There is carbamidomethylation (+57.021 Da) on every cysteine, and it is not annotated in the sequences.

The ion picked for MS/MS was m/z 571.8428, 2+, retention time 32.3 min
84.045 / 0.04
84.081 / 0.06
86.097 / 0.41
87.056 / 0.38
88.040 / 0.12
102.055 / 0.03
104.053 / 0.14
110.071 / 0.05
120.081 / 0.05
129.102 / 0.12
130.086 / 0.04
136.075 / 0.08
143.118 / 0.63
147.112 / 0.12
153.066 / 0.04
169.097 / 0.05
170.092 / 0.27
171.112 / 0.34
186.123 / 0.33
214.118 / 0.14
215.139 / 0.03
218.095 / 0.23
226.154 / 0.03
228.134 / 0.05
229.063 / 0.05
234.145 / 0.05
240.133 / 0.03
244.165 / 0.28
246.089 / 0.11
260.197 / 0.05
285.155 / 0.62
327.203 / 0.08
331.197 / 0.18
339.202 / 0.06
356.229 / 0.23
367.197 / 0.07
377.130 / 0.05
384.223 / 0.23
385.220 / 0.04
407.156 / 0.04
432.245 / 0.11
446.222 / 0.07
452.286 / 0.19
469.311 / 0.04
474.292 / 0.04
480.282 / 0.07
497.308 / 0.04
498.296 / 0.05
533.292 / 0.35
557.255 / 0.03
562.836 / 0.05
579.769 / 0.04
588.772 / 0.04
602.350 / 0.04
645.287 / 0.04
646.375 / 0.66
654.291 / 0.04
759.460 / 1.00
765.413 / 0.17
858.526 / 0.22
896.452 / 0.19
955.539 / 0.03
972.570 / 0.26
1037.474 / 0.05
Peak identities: 84.081 is imm. K-17 | 86.097 is imm. L/I | 87.056 is imm. N | 129.102 is y1-18 | 130.086 is y1-17 | 143.118 is a2 | 147.112 is y1 | 171.112 is b2 | 186.123 is internal NV-28 | 214.118 is internal NV | 215.139 is internal IT | 226.154 is y2-18 | 228.134 is internal LN | 244.165 is y2 | 285.155 is b3 | 327.203 is internal LNV | 331.197 is y3 | 356.229 is a4 | 367.197 is b4-17 | 384.223 is b4 | 432.245 is y4 | 469.311 is a5 | 480.282 is b5-17 | 497.308 is b5 | 533.292 is y5 | 562.836 is precursor-18^2 | 646.375 is y6 | 759.460 is y7 | 858.526 is y8 | 955.539 is y9-17 | 972.570 is y9
Possible sequences:
#1 GLNVLITTSPK, 0.99
PTMs: none
Theoretical neutral mass: 1141.6707 Da
Precursor mass error: +0.3 ppm
Intensity explained: 74%
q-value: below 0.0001
From protein: Thiamin pyrophosphokinase thiamin-binding domain-containing protein (NEZAVI_LOCUS10372, A0A9P0HGG9)
Residues: 186-196
Organism: Nezara viridula
Neutral mass: 1141.671 Da
Probable second peptide in the scan: NMMYQDVLK (2+, m/z 571.27): 246.089 is b2 | 260.197 is y2 | 377.130 is b3 | 474.292 is y4 | 602.350 is y5 | 765.413 is y6 | 896.452 is y7

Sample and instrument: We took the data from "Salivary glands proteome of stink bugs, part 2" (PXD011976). Sample source (organism): Nezara viridula. Sample conditions: material: salivary glands; sex and stage: mature female; extract: soluble protein extract, trypsin digest. The protease used was trypsin. The instrument was Q Exactive Plus.